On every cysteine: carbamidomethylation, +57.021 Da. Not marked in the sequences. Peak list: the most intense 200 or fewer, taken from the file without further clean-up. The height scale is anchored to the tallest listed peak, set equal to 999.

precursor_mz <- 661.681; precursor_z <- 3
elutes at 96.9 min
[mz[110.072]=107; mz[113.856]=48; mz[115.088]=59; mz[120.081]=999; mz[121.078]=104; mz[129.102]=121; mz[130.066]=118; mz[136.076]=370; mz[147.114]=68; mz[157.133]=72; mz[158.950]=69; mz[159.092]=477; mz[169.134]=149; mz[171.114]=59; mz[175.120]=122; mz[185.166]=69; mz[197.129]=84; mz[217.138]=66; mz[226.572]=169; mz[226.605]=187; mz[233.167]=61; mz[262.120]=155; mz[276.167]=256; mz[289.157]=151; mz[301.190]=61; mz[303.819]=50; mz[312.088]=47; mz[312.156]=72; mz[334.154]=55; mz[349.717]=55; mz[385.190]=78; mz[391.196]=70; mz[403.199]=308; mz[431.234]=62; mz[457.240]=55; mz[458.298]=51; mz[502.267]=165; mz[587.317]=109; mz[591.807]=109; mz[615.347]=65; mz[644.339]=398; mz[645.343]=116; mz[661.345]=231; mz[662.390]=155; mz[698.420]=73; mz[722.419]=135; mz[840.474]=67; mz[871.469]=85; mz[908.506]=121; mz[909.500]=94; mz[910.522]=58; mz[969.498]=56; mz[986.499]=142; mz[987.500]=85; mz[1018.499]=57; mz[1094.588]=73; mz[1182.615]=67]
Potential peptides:
1) (fo)-IFNVLGEPVDNLGPVDTR 80%
2) none of these 20%
Precursor neutral mass: 1982.021 Da
Marked peaks: imm F (120.081); internal PV-CO (169.134); internal LG (171.114); y1 (175.120); internal PV (197.129); internal FN (262.120); y2 (276.167); b2 (289.157); internal PVD (312.156); b3-H2O (385.190); y3 (391.196); b3 (403.199); b4 (502.267); y5 (587.317); y11(2+) (591.807); b5 (615.347); y6 (644.339); y6+i (645.343); y8 (871.469); y9 (986.499); y9+i (987.500); y11 (1182.615)

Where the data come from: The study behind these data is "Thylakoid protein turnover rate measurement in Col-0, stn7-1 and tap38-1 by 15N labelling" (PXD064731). Organism: Arabidopsis thaliana. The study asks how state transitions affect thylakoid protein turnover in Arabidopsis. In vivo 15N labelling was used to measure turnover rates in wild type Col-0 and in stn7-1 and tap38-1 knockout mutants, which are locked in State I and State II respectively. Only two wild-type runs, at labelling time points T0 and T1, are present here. Sample details: strain: Col-0; genotype: wild type; treatment: 15N metabolic labelling. The peptides come from proteins digested with trypsin. The instrument in this experiment was Orbitrap Exploris 240; ions were fragmented by HCD.